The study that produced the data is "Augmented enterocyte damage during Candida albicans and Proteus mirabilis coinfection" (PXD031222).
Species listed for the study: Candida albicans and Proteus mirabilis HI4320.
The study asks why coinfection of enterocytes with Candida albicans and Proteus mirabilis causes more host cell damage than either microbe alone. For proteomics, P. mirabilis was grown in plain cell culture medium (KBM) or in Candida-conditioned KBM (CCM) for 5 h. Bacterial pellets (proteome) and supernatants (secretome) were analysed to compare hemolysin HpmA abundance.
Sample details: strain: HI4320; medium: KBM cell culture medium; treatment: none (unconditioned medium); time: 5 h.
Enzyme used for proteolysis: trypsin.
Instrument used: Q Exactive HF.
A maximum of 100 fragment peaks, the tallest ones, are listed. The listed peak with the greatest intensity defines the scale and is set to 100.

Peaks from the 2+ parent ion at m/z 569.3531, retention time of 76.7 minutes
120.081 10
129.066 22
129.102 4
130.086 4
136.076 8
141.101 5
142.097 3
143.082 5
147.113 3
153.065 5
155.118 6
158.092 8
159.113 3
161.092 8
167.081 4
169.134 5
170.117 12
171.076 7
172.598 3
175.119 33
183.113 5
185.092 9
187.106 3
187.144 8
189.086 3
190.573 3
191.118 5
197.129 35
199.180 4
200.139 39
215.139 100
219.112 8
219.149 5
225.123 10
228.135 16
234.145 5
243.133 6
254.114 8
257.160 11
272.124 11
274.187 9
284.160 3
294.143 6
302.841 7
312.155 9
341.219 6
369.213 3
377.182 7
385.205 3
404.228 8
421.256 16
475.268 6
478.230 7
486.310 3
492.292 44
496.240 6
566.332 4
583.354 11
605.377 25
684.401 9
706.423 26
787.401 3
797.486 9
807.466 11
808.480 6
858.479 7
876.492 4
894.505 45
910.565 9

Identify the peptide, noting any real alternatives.
NIIITPPITR (99%)

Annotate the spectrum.
* 175.119 = y_1
* 486.310 = y_4
* 583.354 = y_5
* 684.401 = y_6
* 797.486 = y_7
* 910.565 = y_8
* 228.135 = b_2
* 341.219 = b_3
* 158.092 = y_1-NH3
* 566.332 = y_5-NH3
* 200.139 = a_2
Likely co-fragmented peptide: EISTTIAFVR/2 at m/z 568.82, with b_2 243.133, y_2 274.187, y_3 421.256, y_4 492.292, y_5 605.377, y_6 706.423, y_7 807.466, y_8 894.505